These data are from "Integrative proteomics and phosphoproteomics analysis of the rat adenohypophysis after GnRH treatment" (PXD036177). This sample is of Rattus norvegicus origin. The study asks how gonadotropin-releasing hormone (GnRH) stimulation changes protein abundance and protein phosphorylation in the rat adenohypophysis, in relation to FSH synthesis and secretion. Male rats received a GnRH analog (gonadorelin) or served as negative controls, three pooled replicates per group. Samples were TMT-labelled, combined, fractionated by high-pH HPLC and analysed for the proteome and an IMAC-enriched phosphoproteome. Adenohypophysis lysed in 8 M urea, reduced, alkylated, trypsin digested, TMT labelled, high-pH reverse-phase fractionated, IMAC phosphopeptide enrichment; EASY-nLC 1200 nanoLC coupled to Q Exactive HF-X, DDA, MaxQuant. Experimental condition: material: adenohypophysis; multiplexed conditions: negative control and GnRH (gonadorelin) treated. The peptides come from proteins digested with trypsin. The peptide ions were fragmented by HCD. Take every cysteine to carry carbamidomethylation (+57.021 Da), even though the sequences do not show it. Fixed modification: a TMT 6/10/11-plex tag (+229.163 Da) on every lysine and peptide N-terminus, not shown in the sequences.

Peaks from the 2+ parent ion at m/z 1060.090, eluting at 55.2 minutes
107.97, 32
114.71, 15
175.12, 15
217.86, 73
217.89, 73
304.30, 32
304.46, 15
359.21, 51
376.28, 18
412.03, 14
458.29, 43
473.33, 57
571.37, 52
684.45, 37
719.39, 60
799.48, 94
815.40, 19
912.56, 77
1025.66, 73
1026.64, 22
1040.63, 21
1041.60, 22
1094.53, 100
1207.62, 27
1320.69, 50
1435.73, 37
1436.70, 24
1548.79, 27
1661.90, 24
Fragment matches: y1+ +R = 175.12 | y6+ = 719.39 | y9+ +PYD = 1094.53 | y10+ +I = 1207.62 | y11+ +L = 1320.69 | y12+ +D = 1435.73 | y13+ +L = 1548.79 | y14+ +I = 1661.90 | b1+ +E = 359.21 | b2+ +V = 458.29 | b3+ +I = 571.37 | b4+ +L = 684.45 | b5+ +D = 799.48 | b6+ +L = 912.56 | b7+ +I = 1025.66
Likeliest peptide: EVILDLIPYDNIMVSR - 99%
Matched intensity: 64%
From protein: Sulfhydryl oxidase (Qsox2, D3ZP13)
Residues: 269-284
Organism: Rattus norvegicus
Observed mass: 2118.165 Da
Residues whose order the peaks leave open: P8-D10, N11-S15